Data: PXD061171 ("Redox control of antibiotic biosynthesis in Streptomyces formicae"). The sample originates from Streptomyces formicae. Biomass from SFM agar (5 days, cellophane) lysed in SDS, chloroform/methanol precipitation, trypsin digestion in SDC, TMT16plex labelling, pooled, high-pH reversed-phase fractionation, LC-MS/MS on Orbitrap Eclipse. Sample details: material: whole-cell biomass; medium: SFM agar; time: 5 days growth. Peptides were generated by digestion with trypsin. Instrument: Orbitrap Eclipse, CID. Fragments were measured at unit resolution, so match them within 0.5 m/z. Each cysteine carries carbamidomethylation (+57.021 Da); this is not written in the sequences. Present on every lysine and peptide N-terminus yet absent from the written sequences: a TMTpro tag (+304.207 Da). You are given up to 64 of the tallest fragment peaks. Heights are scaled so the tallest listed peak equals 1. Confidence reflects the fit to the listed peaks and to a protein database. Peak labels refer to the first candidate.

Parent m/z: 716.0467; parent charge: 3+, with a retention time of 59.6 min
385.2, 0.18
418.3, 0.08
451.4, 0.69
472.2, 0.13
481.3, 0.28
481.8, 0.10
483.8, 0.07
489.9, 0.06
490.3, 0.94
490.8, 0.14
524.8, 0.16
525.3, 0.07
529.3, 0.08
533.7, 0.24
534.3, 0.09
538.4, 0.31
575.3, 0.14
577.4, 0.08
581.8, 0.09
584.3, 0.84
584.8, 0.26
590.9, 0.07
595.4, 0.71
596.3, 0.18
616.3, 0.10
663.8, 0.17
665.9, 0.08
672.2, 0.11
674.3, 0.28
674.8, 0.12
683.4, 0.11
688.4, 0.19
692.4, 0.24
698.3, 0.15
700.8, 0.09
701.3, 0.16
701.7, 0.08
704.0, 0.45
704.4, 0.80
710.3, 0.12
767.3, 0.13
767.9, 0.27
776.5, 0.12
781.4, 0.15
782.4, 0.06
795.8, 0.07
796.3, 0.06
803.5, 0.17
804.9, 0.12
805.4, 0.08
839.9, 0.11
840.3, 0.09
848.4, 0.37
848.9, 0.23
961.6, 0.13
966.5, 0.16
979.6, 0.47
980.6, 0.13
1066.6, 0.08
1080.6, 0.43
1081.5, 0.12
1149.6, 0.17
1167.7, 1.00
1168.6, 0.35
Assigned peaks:
451.4 → y1
538.4 → y2
595.4 → y3
781.4 → y5
979.6 → y7
490.3 → y7²⁺
1066.6 → y8
533.7 → y8²⁺
590.9 → y9²⁺
418.3 → b1
688.4 → b4
803.5 → b5
966.5 → b6
483.8 → b6²⁺
1080.6 → b7
1167.7 → b8
584.3 → b8²⁺
683.4 → b10²⁺
776.5 → b12²⁺
804.9 → b13²⁺
848.4 → b14²⁺
577.4 → y3-H2O
961.6 → y7-H2O
795.8 → b13-H2O²⁺
596.3 → y3 M+1
782.4 → y5 M+1
980.6 → y7 M+1
1081.5 → b7 M+1
1168.6 → b8 M+1
Proposed sequence: INGVDYNSPTADGSK, 0.99
PTMs: only the fixed ones; Calculated monoisotopic mass: 2145.1199 Da; Cleavages seen: 10 of 14; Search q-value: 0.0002; Protein's organism: Streptomyces formicae